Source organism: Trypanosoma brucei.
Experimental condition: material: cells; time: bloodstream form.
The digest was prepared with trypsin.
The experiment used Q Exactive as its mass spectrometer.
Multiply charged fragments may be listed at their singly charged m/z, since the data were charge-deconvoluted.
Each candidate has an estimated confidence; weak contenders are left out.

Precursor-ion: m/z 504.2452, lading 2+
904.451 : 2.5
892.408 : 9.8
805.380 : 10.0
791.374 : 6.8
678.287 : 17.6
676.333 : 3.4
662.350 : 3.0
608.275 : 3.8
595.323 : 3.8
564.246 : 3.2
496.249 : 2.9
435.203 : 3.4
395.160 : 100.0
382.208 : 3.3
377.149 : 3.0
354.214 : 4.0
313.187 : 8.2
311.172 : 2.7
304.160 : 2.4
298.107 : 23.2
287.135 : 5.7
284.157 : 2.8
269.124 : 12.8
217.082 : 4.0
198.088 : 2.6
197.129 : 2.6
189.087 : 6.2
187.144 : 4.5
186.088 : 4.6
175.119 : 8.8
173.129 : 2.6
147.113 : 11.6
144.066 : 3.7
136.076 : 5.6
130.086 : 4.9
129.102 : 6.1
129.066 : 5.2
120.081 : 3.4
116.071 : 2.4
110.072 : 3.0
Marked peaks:
147.113  y1 +K
298.107  y2 +C[+47.9847]
395.160  y3 +P
608.275  y6 +GGV
129.066  b2 +AG
186.088  b3 +G
287.135  b4 +T
129.102  y1-H2O
130.086  y1-NH3
377.149  y3-H2O
805.380  y8-NH3
269.124  b4-H2O
382.208  b5-H2O
496.249  b7-H2O
595.323  b8-H2O
197.129  int(VP)
311.172  int(GGVP)
Best hit: AGGTIGGVPC[+47.9847]K
How sure: good
Mods: trioxidation on C10
Error: +0.5 ppm
Cleavages seen: 7 of 10
Protein match: Variant surface glycoprotein MITAT 1.2 (P26332)
Location: 162-172
Precursor neutral mass: 1006.476 Da
Order taken from the database: A1-G2, G6-V8